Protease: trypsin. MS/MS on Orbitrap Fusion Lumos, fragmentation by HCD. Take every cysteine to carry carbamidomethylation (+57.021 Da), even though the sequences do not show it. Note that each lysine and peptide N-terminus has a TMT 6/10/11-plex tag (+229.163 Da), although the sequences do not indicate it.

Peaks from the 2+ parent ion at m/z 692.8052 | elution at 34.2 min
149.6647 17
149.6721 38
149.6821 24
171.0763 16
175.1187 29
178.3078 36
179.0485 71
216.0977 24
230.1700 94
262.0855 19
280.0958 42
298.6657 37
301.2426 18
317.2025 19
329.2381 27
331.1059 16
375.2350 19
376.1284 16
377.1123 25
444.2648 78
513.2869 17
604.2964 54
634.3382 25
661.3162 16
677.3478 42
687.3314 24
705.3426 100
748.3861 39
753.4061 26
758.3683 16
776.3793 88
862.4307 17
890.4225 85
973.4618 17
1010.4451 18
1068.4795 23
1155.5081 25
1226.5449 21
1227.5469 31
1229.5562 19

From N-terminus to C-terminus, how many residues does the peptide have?
10 residues.

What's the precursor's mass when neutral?
With 1.00728 as the proton mass, (m/z − 1.00728) × 2 = 1383.596 Da.

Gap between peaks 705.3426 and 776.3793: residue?
Subtraction gives 71.0367, which matches the residue mass of alanine (A) (71.0371).

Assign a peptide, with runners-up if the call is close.
VDCTANTNTC
Match probability: 0.99
Alternative assignments: none

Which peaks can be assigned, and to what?
y1 179.0485, y2 280.0958, b1 329.2381, b2 444.2648, b3 604.2964, b4 705.3426, b5 776.3793, b6 890.4225, y2-18 262.0855, y3-18 376.1284, y3-17 377.1123, b4-18 687.3314, b5-18 758.3683, b7-18 973.4618, a1 301.2426, a4 677.3478, a5 748.3861, a6 862.4307, int. NT 216.0977, tag ion 230.1700

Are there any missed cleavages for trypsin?
Zero missed sites.

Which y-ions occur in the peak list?
y1 and y2.